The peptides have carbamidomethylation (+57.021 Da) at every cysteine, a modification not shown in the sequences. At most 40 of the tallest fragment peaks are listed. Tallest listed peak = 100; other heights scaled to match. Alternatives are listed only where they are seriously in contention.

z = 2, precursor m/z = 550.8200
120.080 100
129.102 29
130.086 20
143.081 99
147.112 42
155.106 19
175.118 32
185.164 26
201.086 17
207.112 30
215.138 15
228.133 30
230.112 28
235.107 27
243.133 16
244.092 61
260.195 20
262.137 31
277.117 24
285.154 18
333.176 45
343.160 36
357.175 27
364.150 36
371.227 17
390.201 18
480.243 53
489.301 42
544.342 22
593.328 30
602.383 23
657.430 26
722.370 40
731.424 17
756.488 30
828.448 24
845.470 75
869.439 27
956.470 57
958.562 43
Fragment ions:
  147.11 y1 +K
  260.20 y2 +L
  489.30 y4 +TQ
  602.38 y5 +L
  731.42 y6 +E
  845.47 y7 +N
  958.56 y8 +L
  143.08 b1 +(+43.01)-V
  129.10 y1-H2O
  130.09 y1-NH3
  371.23 y3-NH3
  828.45 y7-NH3
  357.18 internal LNE
Possible sequences: {"(+43.01)-VLNELTQLK": "strong"}
Mods: carbamylation on the N-terminus; Formula: C48H85N13O16; Calculated mass: 1099.6237 Da; Backbone bonds with an ion: 7 of 8; From protein: Ankycorbin (RAI14, Q9P0K7); Taxon: Homo sapiens; Precursor neutral mass: 1099.625 Da; Residues the ladder does not order: T6-Q7

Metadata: Taxonomy: Homo sapiens. Sample details: run type: fraction series; strain: HEK293; material: cells; dose: 1 mg peptide; fraction: 01. Digestion was done with trypsin. The spectra were recorded with HCD fragmentation.